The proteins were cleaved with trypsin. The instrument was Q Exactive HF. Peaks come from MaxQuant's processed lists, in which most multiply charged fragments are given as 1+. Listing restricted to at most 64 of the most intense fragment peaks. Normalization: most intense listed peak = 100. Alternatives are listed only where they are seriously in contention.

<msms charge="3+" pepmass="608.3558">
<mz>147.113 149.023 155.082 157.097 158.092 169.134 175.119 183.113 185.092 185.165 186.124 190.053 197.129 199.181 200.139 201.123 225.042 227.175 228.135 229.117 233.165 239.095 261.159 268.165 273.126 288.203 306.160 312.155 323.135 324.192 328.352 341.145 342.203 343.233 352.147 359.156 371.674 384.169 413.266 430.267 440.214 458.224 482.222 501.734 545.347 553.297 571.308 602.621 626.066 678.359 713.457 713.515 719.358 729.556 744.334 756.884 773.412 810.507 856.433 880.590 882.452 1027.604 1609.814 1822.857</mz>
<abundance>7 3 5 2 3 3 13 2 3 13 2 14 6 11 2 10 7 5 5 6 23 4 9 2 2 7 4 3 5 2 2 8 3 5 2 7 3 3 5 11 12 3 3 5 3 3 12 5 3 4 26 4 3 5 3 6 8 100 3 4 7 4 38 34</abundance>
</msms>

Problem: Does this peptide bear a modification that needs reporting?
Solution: The answer is no.

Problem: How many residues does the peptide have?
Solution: The peptide is 17 residues long.

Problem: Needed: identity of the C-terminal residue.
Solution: Lysine (K).

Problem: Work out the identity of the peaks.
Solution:
147.113  y1+
268.165  internal PGI
341.145  b3-H2O+
342.203  internal LLD
343.233  y3+
359.156  b3+
430.267  y4+
440.214  b4-H2O+
458.224  b4+
553.297  b5-H2O+
571.308  b5+
713.457  y7+
810.507  y8+

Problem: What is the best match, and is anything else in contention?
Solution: ETQVILLDTPGIISPVK
Match confidence: confident, 99%

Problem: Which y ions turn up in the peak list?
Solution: y1, y3, y4, y7 and y8.

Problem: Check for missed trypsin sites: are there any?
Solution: Zero missed sites.

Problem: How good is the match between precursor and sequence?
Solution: Using the theoretical m/z of 608.3557, one obtains an error of +0.2 ppm.